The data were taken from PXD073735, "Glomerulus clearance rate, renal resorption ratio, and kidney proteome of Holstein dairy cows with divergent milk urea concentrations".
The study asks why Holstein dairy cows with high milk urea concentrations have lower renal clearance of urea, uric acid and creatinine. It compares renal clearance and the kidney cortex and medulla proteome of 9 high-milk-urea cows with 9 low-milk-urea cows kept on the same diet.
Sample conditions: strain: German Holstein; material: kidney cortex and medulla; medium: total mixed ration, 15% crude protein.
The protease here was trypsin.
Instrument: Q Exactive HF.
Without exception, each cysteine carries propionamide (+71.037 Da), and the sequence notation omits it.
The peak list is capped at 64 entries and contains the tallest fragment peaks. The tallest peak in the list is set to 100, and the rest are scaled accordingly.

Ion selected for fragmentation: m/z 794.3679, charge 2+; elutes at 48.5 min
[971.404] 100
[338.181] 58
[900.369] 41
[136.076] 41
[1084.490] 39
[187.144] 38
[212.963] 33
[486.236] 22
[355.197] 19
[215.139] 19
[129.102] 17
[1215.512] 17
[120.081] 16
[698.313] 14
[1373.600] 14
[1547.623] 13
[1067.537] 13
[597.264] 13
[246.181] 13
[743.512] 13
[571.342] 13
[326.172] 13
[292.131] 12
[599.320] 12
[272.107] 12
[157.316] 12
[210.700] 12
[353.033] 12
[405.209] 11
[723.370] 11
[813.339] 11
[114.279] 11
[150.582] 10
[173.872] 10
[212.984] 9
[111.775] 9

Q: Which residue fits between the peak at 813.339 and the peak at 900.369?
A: Gap 87.030: serine (S), residue mass 87.032.

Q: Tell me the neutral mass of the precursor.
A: M = (m/z − 1.00728) × 2 = 1586.721 Da.

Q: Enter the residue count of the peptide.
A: It has 15 residues.

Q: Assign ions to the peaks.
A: 136.076 (Y immonium) | 187.144 (a2) | 215.139 (b2) | 338.181 (y2) | 355.197 (b4-H2O) | 486.236 (b5-H2O) | 597.264 (y5) | 599.320 (b6-H2O) | 698.313 (y6) | 813.339 (y7) | 900.369 (y8) | 971.404 (y9) | 1084.490 (y10) | 1373.600 (y13)

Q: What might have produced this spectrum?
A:
- TLGTMIASDTSGDYR, 0.99